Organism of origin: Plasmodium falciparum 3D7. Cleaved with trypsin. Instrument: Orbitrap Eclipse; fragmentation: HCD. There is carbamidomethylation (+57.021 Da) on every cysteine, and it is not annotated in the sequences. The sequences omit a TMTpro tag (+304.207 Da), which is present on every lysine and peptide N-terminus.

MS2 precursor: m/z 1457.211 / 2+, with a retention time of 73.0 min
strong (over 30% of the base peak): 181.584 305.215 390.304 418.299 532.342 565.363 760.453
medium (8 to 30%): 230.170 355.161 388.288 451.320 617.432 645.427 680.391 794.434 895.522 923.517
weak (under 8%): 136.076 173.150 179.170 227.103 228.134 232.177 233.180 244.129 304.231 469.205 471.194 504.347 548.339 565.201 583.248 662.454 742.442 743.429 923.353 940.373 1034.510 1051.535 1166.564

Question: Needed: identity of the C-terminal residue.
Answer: K, that is, lysine.

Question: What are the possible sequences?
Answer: INLDYPEQNNNQDQENDNK [99%]

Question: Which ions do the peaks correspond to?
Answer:
| m/z | ion |
|---|---|
| 136.076 | Y immonium |
| 227.103 | int PE |
| 228.134 | int NL |
| 305.215 | tag ion |
| 355.161 | int PEQ |
| 390.304 | a1+ |
| 418.299 | b1+ |
| 451.320 | y1+ |
| 469.205 | int PEQN |
| 471.194 | int QNNN |
| 504.347 | a2+ |
| 532.342 | b2+ |
| 548.339 | y2-NH3+ |
| 565.363 | y2+ |
| 583.248 | int PEQNN |
| 617.432 | a3+ |
| 645.427 | b3+ |
| 680.391 | y3+ |
| 742.442 | b4-H2O+ |
| 743.429 | b4-NH3+ |
| 760.453 | b4+ |
| 794.434 | y4+ |
| 895.522 | a5+ |
| 923.517 | b5+ |
| 1034.510 | y6-NH3+ |
| 1051.535 | y6+ |
| 1166.564 | y7+ |

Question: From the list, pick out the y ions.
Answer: y1, y2, y3, y4, y6 and y7.